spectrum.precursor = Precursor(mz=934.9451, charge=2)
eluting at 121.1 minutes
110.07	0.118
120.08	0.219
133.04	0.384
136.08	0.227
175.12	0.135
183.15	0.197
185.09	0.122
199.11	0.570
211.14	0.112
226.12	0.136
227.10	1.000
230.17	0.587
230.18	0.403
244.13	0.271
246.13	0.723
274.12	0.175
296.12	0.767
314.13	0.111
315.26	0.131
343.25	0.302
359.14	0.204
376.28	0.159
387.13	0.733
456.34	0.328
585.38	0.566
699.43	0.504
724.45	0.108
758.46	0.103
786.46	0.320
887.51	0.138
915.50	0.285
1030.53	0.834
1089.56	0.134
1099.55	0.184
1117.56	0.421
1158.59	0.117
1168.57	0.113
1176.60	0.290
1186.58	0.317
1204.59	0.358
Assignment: (tmt)-ILENSEDSSPEC(cam)LF
Chance of being right: 99%
Not ruled out: none in contention
Molecular formula: C77[13C]4H126N17[15N]O30S | Calculated mass: 1867.8713 Da | Explained intensity: 62% | Bonds covered: 9 of 13 | Source protein: Lymphoid-specific helicase (HELLS, Q9NRZ9) | Measured neutral mass: 1867.876 Da
Ion assignments:
110.07	0.118 (unknown)
120.08	0.219 (imm(F))
133.04	0.384 (imm(C(cam)))
136.08	0.227 (unknown)
175.12	0.135 (unknown)
183.15	0.197 (unknown)
185.09	0.122 (unknown)
199.11	0.570 (unknown)
211.14	0.112 (unknown)
226.12	0.136 (unknown)
227.10	1.000 (unknown)
230.17	0.587 (cleaved tag)
230.18	0.403 (unknown)
244.13	0.271 (unknown)
246.13	0.723 (unknown)
274.12	0.175 (unknown)
296.12	0.767 (int SPE-H2O)
314.13	0.111 (int SPE)
315.26	0.131 (a1)
343.25	0.302 (b1)
359.14	0.204 (unknown)
376.28	0.159 (unknown)
387.13	0.733 (int PEC(cam))
456.34	0.328 (b2)
585.38	0.566 (b3)
699.43	0.504 (b4)
724.45	0.108 (unknown)
758.46	0.103 (a5)
786.46	0.320 (b5)
887.51	0.138 (a6)
915.50	0.285 (b6)
1030.53	0.834 (b7)
1089.56	0.134 (a8)
1099.55	0.184 (b8-H2O)
1117.56	0.421 (b8)
1158.59	0.117 (unknown)
1168.57	0.113 (unknown)
1176.60	0.290 (a9)
1186.58	0.317 (b9-H2O)
1204.59	0.358 (b9)

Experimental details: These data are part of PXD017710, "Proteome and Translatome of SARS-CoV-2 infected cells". The sample material stems from Homo sapiens. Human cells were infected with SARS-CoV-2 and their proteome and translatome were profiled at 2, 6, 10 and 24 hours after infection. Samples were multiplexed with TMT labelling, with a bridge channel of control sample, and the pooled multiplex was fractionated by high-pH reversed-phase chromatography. Experimental condition: run type: fraction series; material: cells; fraction: 2. The proteins had been digested by trypsin. Spectra were acquired by HCD fragmentation; the instrument was Q Exactive HF.